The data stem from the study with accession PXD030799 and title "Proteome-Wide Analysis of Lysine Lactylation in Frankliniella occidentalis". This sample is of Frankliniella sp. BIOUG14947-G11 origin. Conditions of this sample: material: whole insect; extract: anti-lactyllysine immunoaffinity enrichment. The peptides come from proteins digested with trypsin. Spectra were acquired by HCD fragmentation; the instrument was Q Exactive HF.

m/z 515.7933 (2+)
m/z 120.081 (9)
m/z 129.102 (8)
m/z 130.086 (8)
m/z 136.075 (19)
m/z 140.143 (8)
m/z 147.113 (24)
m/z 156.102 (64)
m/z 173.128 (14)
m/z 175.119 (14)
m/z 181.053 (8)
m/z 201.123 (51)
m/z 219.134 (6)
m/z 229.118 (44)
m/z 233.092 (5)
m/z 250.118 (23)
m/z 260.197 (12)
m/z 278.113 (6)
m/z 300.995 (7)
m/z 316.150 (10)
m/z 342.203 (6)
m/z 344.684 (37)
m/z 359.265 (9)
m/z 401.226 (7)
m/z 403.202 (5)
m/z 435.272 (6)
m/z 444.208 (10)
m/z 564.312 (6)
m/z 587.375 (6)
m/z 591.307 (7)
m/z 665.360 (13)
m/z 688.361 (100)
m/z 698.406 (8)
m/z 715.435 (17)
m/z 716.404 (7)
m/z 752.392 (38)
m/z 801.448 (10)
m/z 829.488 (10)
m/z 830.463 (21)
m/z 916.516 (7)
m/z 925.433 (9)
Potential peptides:
1. K[Lactyl]DQLDVLK | 0.90
PTMs: lactylation on K1
Formula: C45H79N11O16
Calculated mass: 1029.5706 Da
Precursor error: +1.4 ppm
Intensity explained: 22%
Cleavages seen: 6 of 7
Protein match: Nesprin-1 (KUF71_004968, A0AAE1I095)
Position in protein: 4293-4300
Measured neutral mass: 1029.572 Da
Labelled peaks: 129.102 is y1-18, 130.086 is y1-17, 147.113 is y1, 173.128 is a1, 260.197 is y2, 316.150 is b2, 359.265 is y3, 444.208 is b3, 587.375 is y5, 698.406 is y6-17, 715.435 is y6, 830.463 is y7